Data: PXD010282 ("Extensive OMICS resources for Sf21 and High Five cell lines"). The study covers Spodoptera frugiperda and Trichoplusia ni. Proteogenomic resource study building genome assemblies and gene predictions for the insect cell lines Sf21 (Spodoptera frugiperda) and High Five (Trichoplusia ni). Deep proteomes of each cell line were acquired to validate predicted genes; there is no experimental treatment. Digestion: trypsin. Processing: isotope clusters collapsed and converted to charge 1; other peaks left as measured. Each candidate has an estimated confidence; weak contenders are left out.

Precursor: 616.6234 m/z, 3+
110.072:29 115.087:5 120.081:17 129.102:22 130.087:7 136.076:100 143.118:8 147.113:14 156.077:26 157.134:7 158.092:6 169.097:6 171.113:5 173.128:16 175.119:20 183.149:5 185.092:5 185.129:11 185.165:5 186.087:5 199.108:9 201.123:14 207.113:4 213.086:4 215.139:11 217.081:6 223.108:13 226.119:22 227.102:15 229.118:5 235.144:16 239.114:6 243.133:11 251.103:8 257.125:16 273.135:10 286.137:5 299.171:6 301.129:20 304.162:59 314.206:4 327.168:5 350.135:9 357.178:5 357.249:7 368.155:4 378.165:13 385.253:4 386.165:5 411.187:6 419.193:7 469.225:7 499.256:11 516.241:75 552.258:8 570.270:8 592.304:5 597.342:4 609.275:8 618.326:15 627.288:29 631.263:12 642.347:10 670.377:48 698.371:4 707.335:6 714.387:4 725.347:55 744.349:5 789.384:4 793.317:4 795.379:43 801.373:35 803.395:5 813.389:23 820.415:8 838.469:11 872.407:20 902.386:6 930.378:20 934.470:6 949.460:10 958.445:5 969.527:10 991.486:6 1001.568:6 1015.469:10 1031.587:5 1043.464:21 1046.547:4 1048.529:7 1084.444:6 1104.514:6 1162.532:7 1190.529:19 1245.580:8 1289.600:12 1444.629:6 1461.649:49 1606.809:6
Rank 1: HYPATGVSYAGLDPDER
Confidence in the match: almost certain, 99%
Modified residues: none
Formula: C81H118N22O28
Monoisotopic mass: 1846.8486 Da
Mass error: -0.1 ppm
Share of listed intensity explained: 40%
Backbone bonds with an ion: 13 of 16
Order not shown by the fragments: H1-Y2, P3-A4, V7-S8
Peak identities: 175.119 -> y1 +R; 304.162 -> y2 +E; 419.193 -> y3 +D; 516.241 -> y4 +P; 631.263 -> y5 +D; 744.349 -> y6 +L; 801.373 -> y7 +G; 872.407 -> y8 +A; 301.129 -> b2 +HY; 469.225 -> b4 +PA; 570.270 -> b5 +T; 627.288 -> b6 +G; 813.389 -> b8 +VS; 1104.514 -> b11 +YAG; 158.092 -> y1-NH3; 552.258 -> b5-H2O; 609.275 -> b6-H2O; 795.379 -> b8-H2O; 958.445 -> b9-H2O; 273.135 -> a2; 327.168 -> PATG internal; 357.178 -> AGLD internal; 110.072 -> immonium H; 136.076 -> immonium Y